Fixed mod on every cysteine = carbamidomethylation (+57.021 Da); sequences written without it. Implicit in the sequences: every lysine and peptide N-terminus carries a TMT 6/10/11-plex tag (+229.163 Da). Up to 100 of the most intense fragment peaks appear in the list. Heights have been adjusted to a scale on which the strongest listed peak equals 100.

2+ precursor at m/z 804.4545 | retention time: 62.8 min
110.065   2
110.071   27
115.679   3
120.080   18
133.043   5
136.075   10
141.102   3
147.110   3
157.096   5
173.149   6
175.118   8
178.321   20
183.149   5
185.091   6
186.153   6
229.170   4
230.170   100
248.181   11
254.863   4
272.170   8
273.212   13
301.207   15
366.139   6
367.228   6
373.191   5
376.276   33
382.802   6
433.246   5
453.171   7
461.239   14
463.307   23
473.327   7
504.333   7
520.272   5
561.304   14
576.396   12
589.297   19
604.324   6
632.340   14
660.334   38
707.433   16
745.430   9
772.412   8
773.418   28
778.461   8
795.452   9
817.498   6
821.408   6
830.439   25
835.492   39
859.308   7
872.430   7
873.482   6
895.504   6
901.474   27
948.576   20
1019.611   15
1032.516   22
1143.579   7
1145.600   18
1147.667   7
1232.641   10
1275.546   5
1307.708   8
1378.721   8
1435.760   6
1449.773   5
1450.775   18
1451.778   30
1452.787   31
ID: ACQALGAMLSK (prob. 99%)
Mods: only the fixed ones
Formula: C63[13C]8H124N16[15N]2O19S2
Theoretical neutral mass: 1606.8941 Da
Matched intensity: 61%
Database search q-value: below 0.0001
Order taken from the database: none
Annotated peaks:
C(cam) immonium	133.043
whole tag	230.170
a1	273.212
b1	301.207
LGAM internal	373.191
y1	376.276
a2	433.246
b2	461.239
y2	463.307
a3	561.304
y3	576.396
b3	589.297
a4	632.340
b4	660.334
y4	707.433
b5	773.418
y5	778.461
precursor-H2O^2	795.452
b6	830.439
y6	835.492
a7	873.482
b7	901.474
y7	948.576
y8	1019.611
b8	1032.516
b9	1145.600
y9	1147.667
b10	1232.641
y10	1307.708

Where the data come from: Sample origin: Homo sapiens. Recorded for this sample: material: cultured cells. Protease for the digest: trypsin. Tandem mass spectra were obtained on Orbitrap Fusion Lumos by means of HCD fragmentation.